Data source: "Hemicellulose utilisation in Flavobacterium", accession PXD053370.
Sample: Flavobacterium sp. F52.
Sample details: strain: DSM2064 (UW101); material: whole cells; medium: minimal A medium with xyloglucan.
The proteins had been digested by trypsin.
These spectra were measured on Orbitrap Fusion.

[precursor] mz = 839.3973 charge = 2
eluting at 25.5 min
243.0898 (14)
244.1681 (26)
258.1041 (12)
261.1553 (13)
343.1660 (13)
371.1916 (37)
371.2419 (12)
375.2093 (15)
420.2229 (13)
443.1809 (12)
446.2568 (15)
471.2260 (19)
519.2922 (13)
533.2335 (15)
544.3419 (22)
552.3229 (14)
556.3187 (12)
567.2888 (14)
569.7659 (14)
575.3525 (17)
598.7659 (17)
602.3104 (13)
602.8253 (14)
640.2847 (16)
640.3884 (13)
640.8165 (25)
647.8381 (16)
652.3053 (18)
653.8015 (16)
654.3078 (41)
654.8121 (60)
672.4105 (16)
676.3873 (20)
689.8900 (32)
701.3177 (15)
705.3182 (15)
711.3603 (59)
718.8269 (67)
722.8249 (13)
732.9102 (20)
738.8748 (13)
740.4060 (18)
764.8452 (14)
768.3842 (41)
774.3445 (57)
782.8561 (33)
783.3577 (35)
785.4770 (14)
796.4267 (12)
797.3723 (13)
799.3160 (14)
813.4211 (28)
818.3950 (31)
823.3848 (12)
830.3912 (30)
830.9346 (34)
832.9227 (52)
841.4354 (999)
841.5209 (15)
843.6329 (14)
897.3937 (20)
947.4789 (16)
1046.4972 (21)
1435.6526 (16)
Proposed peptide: IQEMTEKWEQMPK, very high
PTMs: none; Molecular formula: C73H116N18O23S2; Calculated monoisotopic mass: 1676.7902 Da; Cleavages seen: 7 of 12; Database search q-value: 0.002; Order not fixed by the main ion series: M4-K7, E9-Q10, P12-K13
What each peak is: {"y2": 244.17, "y3": 375.21, "y6": 818.40, "y10 2+": 654.31, "y11 2+": 718.83, "y12 2+": 782.86, "b3": 371.19, "b8": 1046.50, "b10 2+": 652.31, "y12-NH3 2+": 774.34, "parent-H2O 2+": 830.39, "y10 2+ isotope": 654.81, "y12 2+ isotope": 783.36}